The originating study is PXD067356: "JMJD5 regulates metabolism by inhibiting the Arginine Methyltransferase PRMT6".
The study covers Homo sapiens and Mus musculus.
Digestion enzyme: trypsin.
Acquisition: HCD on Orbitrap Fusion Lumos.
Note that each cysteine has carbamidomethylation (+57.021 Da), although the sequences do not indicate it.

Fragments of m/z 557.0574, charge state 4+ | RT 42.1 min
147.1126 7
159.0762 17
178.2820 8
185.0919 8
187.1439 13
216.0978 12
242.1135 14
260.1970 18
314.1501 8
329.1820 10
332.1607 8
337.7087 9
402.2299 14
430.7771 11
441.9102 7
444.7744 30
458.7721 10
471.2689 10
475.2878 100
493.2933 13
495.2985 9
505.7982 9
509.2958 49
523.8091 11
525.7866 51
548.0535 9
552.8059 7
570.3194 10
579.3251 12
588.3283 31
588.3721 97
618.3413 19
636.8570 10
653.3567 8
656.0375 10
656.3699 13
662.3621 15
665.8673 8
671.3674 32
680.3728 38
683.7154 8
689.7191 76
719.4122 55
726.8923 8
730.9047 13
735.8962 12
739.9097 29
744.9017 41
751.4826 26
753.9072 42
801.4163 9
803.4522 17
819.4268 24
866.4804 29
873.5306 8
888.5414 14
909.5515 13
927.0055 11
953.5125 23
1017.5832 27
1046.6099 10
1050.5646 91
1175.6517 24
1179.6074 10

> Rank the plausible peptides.
* GTTLPRIAVHEPSFMISQLK, probability 99%

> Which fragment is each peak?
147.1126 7 y1
159.0762 17 b2
178.2820 8 unassigned
185.0919 8 internal-PS
187.1439 13 unassigned
216.0978 12 internal-SQ
242.1135 14 b3-H2O
260.1970 18 y2
314.1501 8 internal-PSF-H2O
329.1820 10 internal-ISQ
332.1607 8 internal-PSF
337.7087 9 unassigned
402.2299 14 unassigned
430.7771 11 unassigned
441.9102 7 unassigned
444.7744 30 unassigned
458.7721 10 unassigned
471.2689 10 unassigned
475.2878 100 y4
493.2933 13 unassigned
495.2985 9 unassigned
505.7982 9 unassigned
509.2958 49 unassigned
523.8091 11 b10^2
525.7866 51 y9^2
548.0535 9 unassigned
552.8059 7 precursor-NH3^4
570.3194 10 unassigned
579.3251 12 b11-H2O^2
588.3283 31 b11^2
588.3721 97 y5
618.3413 19 y16^3
636.8570 10 b12^2
653.3567 8 unassigned
656.0375 10 y17^3
656.3699 13 y17^3+i
662.3621 15 unassigned
665.8673 8 unassigned
671.3674 32 b13-H2O^2
680.3728 38 b13^2
683.7154 8 unassigned
689.7191 76 y18^3
719.4122 55 y6
726.8923 8 unassigned
730.9047 13 unassigned
735.8962 12 unassigned
739.9097 29 unassigned
744.9017 41 b14-H2O^2
751.4826 26 unassigned
753.9072 42 b14^2
801.4163 9 unassigned
803.4522 17 unassigned
819.4268 24 b15^2
866.4804 29 y7
873.5306 8 unassigned
888.5414 14 unassigned
909.5515 13 b9
927.0055 11 y16^2
953.5125 23 y8
1017.5832 27 unassigned
1046.6099 10 b10
1050.5646 91 y9
1175.6517 24 b11
1179.6074 10 y10

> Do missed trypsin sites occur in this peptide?
1, on the C-terminal side of R6.

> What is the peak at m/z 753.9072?
Peak at m/z 753.9072, assigned b14^2: the first 14 residues (GTTLPRIAVHEPSF), charge 2+.

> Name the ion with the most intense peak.
m/z 475.2878 is identified as y4, representing the last 4 residues (SQLK), charge 1+.

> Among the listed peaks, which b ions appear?
b2, b9, b10, b11, b12, b13, b14 and b15.